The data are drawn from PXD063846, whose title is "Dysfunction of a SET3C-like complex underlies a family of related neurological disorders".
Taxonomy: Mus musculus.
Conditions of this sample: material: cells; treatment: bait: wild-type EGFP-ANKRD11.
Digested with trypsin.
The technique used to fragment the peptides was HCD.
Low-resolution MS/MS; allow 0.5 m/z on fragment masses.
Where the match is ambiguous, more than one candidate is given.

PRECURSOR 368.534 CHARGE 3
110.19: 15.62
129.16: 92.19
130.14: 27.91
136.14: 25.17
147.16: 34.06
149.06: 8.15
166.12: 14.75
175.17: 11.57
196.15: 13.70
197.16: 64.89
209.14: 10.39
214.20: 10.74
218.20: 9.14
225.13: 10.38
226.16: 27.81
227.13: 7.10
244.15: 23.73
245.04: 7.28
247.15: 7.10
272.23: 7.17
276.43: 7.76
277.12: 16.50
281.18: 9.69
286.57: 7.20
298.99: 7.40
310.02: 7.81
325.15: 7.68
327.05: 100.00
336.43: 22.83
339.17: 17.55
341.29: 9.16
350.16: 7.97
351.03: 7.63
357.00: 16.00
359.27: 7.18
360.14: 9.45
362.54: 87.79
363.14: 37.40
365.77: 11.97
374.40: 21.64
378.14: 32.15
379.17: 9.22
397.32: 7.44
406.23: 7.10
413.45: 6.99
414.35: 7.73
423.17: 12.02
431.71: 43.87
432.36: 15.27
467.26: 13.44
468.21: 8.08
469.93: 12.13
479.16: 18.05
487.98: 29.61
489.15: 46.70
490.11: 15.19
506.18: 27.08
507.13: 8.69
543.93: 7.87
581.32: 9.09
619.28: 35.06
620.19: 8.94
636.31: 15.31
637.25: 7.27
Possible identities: {"QIDKIQC[Carbamidomethyl]AK": "high"}
Intensity explained: 39%
Order not fixed by the main ion series: Q1-I2
Peak assignments:
129.16  y1-H2O
147.16  y1
214.20  a2
218.20  y2
225.13  b2-NH3
339.17  b3-H2O
360.14  y3-H2O
362.54  p-H2O^3+
374.40  y6^2+
378.14  y3
379.17  y3 M+1
431.71  y7^2+
467.26  b4-H2O
479.16  b8^2+ or y8-H2O^2+
506.18  y4
507.13  y4 M+1
619.28  y5
620.19  y5 M+1